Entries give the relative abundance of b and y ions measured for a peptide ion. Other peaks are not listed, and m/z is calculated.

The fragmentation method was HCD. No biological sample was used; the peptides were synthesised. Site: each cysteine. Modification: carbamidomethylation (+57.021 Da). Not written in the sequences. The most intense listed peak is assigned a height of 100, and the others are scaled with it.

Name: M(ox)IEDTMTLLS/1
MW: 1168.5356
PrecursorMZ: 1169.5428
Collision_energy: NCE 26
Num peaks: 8
261.127 43 b2
390.169 43 b3
505.196 64 b4
606.244 88 b5
737.284 49 b6
838.332 97 b7
951.416 100 b8
1064.500 47 b9

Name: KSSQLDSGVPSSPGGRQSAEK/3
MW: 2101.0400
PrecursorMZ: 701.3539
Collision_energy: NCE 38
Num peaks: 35
147.113 39 y1
216.134 20 b2
276.155 15 y2
303.166 5 b3
347.193 4 y3
416.717 2 y8++
431.225 8 b4
434.225 5 y4
465.244 59 y9++
508.760 30 y10++
544.309 13 b5
552.276 7 y11++
562.283 4 y5
600.802 76 y12++
650.336 2 y13++
659.336 24 b6
718.384 2 y6
722.363 5 y15++
746.368 7 b7
775.406 11 y7
779.876 5 y16++
803.389 73 b8
832.427 22 y8
836.418 3 y17++
902.458 73 b9
929.480 100 y9
943.964 3 y19++
987.480 3 y20++
1016.512 31 y10
1086.543 6 b11
1103.544 34 y11
1200.597 89 y12
1299.665 3 y13
1443.719 3 y15
1558.746 3 y16

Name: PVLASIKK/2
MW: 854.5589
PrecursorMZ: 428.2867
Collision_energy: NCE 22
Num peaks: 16
147.113 18 y1
197.128 73 b2
275.208 4 y2
310.213 17 b3
330.226 2 y6++
355.234 1 b7++
379.760 3 y7++
381.250 7 b4
388.292 1 y3
468.282 4 b5
475.324 9 y4
546.361 22 y5
581.366 4 b6
659.445 100 y6
709.461 7 b7
758.513 16 y7

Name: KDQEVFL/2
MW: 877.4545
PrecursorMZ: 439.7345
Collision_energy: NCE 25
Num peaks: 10
132.102 58 y1
244.129 4 b2
251.119 1 b4++
279.170 59 y2
300.653 5 b5++
372.188 2 b3
374.187 2 b6++
501.230 16 b4
600.299 100 b5
747.367 83 b6

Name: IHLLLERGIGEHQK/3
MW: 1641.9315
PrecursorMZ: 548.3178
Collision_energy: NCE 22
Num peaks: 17
147.113 4 y1
251.150 35 b2
275.171 2 y2
364.234 9 b3
412.230 2 y3
462.754 2 y8++
477.318 1 b4
523.329 2 b9++
527.275 5 y9++
583.817 8 y10++
598.294 2 y5
616.362 2 b11++
640.359 27 y11++
696.902 100 y12++
748.920 4 b13++
765.431 6 y13++
768.400 2 y7

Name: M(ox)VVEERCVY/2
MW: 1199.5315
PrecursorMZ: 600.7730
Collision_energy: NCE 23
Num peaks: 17
182.081 22 y1
247.111 53 b2
281.150 5 y2
346.180 36 b3
441.180 2 y3
460.702 36 b7++
477.721 3 y7++
510.236 90 b8++
597.281 11 y4
604.265 3 b5
726.324 20 y5
760.366 4 b6
855.367 62 y6
920.396 13 b7
954.435 100 y7
1019.465 17 b8
1053.503 6 y8

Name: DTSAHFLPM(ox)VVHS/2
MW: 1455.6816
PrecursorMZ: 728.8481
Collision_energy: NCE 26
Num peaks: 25
217.082 5 b2
243.109 100 y2
304.114 3 b3
342.177 17 y3
375.151 3 b4
441.246 6 y4
508.729 13 b9++
512.210 42 b5
541.776 48 y9++
558.263 17 b10++
577.295 12 y10++
588.281 2 y5
607.797 5 b11++
620.811 23 y11++
659.278 54 b6
671.335 38 y12++
676.327 77 b12++
685.334 90 y6
772.362 91 b7
798.418 36 y7
945.486 43 y8
1016.451 13 b9
1082.545 18 y9
1115.519 29 b10
1214.587 81 b11

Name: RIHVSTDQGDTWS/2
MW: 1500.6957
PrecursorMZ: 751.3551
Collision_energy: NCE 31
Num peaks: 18
270.192 10 b2
292.129 41 y2
393.177 11 y3
405.217 19 b7++
407.251 30 b3
469.246 20 b8++
497.757 23 b9++
506.320 56 b4
555.270 100 b10++
593.352 15 b5
605.794 73 b11++
694.399 19 b6
698.834 15 b12++
809.426 62 b7
937.485 20 b8
994.506 17 b9
1109.533 76 b10
1210.581 66 b11

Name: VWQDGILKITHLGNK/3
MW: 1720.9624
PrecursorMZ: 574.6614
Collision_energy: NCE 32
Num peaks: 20
147.113 9 y1
261.156 8 y2
286.155 34 b2
318.177 21 y3
391.730 2 y7++
431.261 18 y4
455.777 5 y8++
512.319 10 y9++
568.320 13 y5
597.372 32 y11++
646.362 11 b11++
654.885 51 y12++
669.368 24 y6
718.915 100 y13++
782.452 31 y7
811.954 85 y14++
910.547 24 y8
1023.631 24 y9
1193.736 8 y11
1308.763 8 y12